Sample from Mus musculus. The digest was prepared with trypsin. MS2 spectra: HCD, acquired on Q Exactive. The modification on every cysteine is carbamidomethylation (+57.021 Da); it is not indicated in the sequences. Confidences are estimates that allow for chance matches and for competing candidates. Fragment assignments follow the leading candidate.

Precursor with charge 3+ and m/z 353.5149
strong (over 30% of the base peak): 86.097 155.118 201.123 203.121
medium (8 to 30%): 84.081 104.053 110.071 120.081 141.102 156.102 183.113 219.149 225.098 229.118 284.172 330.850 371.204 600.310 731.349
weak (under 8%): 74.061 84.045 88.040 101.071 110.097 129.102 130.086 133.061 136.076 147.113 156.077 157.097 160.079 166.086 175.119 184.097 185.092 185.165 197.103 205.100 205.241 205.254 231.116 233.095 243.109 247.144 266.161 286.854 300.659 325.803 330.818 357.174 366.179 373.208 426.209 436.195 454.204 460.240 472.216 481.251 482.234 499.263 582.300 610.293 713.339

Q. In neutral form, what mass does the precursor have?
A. With 1.00728 as the proton mass, (m/z − 1.00728) × 3 = 1057.523 Da.

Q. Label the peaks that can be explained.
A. 147.113 = y1, 74.061 = y1^2, 284.172 = y2, 371.204 = y3, 499.263 = y4, 600.310 = y5, 300.659 = y5^2, 731.349 = y6, 366.179 = y6^2, 229.118 = b2, 129.102 = y1-H2O, 130.086 = y1-NH3, 266.161 = y2-H2O, 481.251 = y4-H2O, 482.234 = y4-NH3, 582.300 = y5-H2O, 713.339 = y6-H2O, 357.174 = y6-H2O^2, 88.040 = a1, 201.123 = a2, 197.103 = internal SH-CO, 203.121 = internal VM-CO, 205.100 = internal MT-CO, 225.098 = internal SH, 231.116 = internal VM, 233.095 = internal MT, 454.204 = internal TQSH, 84.045 = imm Q-NH3, 84.081 = imm K-NH3, 86.097 = imm L/I, 101.071 = imm Q, 104.053 = imm M, 110.071 = imm H

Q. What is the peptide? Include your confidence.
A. DIVMTQSHK
Assignment confidence: 0.99

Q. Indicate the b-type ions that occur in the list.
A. b2.